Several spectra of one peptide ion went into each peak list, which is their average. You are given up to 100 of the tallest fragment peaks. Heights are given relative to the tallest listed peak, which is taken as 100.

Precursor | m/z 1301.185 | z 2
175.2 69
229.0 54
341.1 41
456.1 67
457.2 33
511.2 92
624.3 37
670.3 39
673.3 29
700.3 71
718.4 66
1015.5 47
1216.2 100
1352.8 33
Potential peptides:
* LGPGMMITVDLQTGQVLENTEVKK (fairly high, 90%)
Elemental formula: C112H193N29O37S2; From protein: Ferredoxin-dependent glutamate synthase, chloroplastic (GLSF, P23225); Order not shown by the fragments: L1-G2, P3-M5, M6-I7, T8-D10, L11-Q12, T13-E18, N19-K24
Explained peaks: {"456.1": "b5", "673.3": "y12(2+)", "700.3": "b7", "718.4": "y6", "1015.5": "b10", "1216.2": "y22(2+)"}

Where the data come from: Source species: Zea mays. Fragmented by HCD. Low-resolution MS/MS; allow 0.5 m/z on fragment masses.